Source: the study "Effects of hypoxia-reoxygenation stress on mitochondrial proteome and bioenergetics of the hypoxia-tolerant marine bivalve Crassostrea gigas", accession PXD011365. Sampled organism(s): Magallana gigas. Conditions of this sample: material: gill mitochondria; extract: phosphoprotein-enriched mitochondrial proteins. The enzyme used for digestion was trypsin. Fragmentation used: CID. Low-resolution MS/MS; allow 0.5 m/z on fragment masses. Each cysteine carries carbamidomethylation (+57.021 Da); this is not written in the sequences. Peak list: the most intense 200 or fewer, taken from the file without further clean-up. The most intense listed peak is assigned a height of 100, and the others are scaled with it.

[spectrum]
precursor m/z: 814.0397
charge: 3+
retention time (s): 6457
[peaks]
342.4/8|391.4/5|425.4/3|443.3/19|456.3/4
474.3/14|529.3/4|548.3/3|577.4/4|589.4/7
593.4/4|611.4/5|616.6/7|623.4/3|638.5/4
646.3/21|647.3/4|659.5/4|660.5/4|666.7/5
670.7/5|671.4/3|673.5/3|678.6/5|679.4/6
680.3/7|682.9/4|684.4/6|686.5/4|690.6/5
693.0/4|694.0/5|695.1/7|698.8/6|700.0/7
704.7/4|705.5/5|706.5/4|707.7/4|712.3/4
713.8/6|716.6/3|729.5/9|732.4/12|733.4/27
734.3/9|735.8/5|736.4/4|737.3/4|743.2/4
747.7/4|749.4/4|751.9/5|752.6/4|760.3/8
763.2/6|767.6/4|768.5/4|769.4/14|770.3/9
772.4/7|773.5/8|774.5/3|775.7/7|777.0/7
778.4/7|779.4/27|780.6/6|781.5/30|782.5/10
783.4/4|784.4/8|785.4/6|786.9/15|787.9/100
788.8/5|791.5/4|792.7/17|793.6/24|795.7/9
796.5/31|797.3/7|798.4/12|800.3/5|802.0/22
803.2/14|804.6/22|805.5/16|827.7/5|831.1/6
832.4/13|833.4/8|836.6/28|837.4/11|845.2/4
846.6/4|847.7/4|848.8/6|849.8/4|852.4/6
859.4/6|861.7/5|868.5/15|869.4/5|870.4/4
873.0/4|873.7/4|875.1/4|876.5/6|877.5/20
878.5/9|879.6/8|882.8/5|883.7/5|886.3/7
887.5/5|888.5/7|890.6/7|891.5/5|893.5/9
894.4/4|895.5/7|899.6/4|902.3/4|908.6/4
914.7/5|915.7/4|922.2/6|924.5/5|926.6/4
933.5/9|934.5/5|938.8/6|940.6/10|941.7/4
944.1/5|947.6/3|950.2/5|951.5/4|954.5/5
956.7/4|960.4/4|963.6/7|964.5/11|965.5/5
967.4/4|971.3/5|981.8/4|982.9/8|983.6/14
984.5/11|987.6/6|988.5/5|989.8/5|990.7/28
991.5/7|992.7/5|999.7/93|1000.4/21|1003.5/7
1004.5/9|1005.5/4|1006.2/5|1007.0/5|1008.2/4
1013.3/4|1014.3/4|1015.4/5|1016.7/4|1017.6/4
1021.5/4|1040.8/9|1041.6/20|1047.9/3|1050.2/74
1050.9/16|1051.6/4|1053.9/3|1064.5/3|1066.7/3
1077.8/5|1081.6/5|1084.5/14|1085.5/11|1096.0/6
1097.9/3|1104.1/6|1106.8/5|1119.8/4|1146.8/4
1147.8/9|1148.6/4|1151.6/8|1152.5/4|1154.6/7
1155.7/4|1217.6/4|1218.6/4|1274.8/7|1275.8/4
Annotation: y6 (684.4); y7 (781.5); y8 (868.5); y9 (983.6); y10 (1084.5); y14++ (787.9); y15++ (836.6); y16++ (893.5); y18++ (999.7); y19++ (1050.2); b3 (342.4); b4 (443.3); b7 (769.4); b10 (1081.6); b13++ (729.5); b14++ (786.9); b21++ (1147.8); y7 M+1 (782.5); y8 M+1 (869.4); y10 M+1 (1085.5)
Top candidate: DLITPDNPSQQFTDSPSSEFSK
Confidence: 99%
Cleavages seen: 12 of 21
Neutral mass: 2439.097 Da
Order not shown by the fragments: D1-I3, P5-D6, S9-Q10, Q11-F12, S17-S21